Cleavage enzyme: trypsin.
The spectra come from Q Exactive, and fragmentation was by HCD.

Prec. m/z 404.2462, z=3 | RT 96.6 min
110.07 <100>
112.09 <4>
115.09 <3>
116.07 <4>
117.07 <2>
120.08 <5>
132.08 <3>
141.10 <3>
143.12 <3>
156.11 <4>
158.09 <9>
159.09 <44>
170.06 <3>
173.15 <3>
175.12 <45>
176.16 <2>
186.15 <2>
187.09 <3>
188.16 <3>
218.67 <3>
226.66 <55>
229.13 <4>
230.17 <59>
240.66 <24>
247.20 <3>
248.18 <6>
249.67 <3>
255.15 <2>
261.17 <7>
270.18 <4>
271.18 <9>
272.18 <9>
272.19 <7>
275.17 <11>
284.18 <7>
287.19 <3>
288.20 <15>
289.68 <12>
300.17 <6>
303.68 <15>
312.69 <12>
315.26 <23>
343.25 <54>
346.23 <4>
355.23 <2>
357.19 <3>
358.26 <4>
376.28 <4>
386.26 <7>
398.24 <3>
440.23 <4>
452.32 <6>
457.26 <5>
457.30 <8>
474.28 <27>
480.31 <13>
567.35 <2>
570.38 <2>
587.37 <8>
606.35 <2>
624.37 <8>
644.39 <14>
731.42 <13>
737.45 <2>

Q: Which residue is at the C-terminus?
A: R, that is, arginine.

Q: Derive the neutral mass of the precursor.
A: Mass (neutral) 1209.717 Da, computed as (m/z − 1.00728) × 3.

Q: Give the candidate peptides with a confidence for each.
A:
- (tmt)-LHSGLWLR, high, 99%

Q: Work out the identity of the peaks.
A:
  110.07 imm. H
  112.09 imm. R-NH3
  158.09 y_1-NH3
  159.09 imm. W
  175.12 y_1
  229.13 y_3-NH3^2
  230.17 intact tag
  240.66 b_2^2
  271.18 y_2-NH3
  272.18 int(LW-CO)
  275.17 b_3-H2O^2
  284.18 b_3^2
  288.20 y_2
  300.17 int(LW)
  303.68 b_4-H2O^2
  312.69 b_4^2
  315.26 a_1
  343.25 b_1
  357.19 int(GLW)
  398.24 precursor-H2O^3
  452.32 a_2
  457.26 y_3-NH3
  474.28 y_3
  480.31 b_2
  567.35 b_3
  587.37 y_4
  606.35 b_4-H2O
  624.37 b_4
  644.39 y_5
  731.42 y_6
  737.45 b_5

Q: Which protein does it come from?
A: Large ribosomal subunit protein bL35m (Mrpl35, Q9CQL6), residues 117 to 124.

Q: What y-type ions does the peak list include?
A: y1, y2, y3, y4, y5 and y6.

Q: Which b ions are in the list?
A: b1, b2, b3, b4 and b5.

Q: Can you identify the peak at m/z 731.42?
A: The peak at m/z 731.42 is the ion y_6, which here means the last 6 residues (SGLWLR), charge 1+.